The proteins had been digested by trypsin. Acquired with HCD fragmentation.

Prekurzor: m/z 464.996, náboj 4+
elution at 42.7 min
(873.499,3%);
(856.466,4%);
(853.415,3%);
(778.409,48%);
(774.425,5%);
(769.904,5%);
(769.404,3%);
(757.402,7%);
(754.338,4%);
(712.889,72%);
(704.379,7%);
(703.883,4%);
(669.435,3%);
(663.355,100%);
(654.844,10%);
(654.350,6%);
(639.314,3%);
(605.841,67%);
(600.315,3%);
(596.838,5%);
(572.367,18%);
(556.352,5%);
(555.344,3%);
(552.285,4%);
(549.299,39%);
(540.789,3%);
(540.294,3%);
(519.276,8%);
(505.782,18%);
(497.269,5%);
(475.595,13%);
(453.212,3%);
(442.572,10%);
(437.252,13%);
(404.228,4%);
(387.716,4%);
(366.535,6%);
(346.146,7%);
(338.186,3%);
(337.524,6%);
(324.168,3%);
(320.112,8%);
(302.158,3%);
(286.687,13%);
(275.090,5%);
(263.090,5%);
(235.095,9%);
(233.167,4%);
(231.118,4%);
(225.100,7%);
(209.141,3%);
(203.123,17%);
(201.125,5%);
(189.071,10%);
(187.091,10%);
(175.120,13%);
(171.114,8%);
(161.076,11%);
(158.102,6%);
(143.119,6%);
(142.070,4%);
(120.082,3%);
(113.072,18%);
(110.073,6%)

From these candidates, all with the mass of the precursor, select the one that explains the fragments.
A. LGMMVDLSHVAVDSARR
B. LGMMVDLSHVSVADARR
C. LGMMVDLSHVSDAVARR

C. b and y ions matched in the spectrum: 19 for A, 19 for B and 21 for C.

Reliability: 0.99
Interpreted peaks: 110.07 (imm H), 143.12 (a2), 161.08 (internal GM-CO), 171.11 (b2), 175.12 (y1), 189.07 (internal GM), 201.13 (internal LS), 203.12 (internal MV-CO), 225.10 (internal SH), 231.12 (internal MV), 235.10 (internal MM-CO), 263.09 (internal MM), 286.69 (y5(2+)), 302.16 (b3), 320.11 (internal GMM), 324.17 (internal SHV), 337.52 (y9(3+)), 338.19 (internal LSH), 346.15 (internal MVD), 366.54 (y10(3+)), 387.72 (y7(2+)), 404.23 (y11(3+)), 437.25 (y8(2+)), 442.57 (y12(3+)), 453.21 (internal DLSH), 475.60 (y13(3+)), 497.27 (y9-NH3(2+)), 505.78 (y9(2+)), 519.28 (y14(3+)), 540.29 (y10-H2O(2+)), 540.79 (y10-NH3(2+)), 549.30 (y10(2+)), 555.34 (y5-NH3), 572.37 (y5), 596.84 (y11-H2O(2+)), 605.84 (y11(2+)), 654.35 (y12-H2O(2+)), 654.84 (y12-NH3(2+)), 663.36 (y12(2+)), 703.88 (y13-H2O(2+)), 704.38 (y13-NH3(2+)), 712.89 (y13(2+)), 757.40 (y7-NH3), 769.40 (y14-H2O(2+)), 769.90 (y14-NH3(2+)), 774.43 (y7), 778.41 (y14(2+)), 856.47 (y8-NH3), 873.50 (y8)